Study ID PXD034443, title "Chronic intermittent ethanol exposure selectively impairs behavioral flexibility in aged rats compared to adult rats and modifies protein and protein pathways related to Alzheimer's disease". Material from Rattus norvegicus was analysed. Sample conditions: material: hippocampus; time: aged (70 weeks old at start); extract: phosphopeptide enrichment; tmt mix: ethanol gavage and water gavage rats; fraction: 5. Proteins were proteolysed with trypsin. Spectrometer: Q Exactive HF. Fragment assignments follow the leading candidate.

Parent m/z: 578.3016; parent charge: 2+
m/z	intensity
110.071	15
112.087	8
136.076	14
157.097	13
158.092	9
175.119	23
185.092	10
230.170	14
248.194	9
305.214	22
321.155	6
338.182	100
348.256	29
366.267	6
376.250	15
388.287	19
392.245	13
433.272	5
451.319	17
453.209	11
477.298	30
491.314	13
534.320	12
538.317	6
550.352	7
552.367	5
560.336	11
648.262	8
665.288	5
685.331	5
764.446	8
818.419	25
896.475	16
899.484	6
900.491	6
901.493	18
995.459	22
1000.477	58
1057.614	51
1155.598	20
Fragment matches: R-NH3 immonium at 112.087, Y immonium at 136.076, y1-NH3 at 158.092, y1 at 175.119, intact tag at 305.214, y2-NH3 at 321.155, y2 at 338.182, b1 at 392.245, y3 at 453.209, b2 at 491.314, y5-NH3 at 648.262, y5 at 665.288, b5 at 818.419, precursor at 1155.598
Possible identities:
#1 (tmtpro)-SVPDDYR - 99%
Modifications: a TMTpro tag on the N-terminus
Calculated mass: 1154.5892 Da
Intensity explained: 40%
Protein: Lethal(2) giant larvae protein homolog 1 (Llgl1, Q8K4K5)
Protein's organism: Rattus norvegicus
Measured neutral mass: 1154.589 Da
Order taken from the database: P3-D4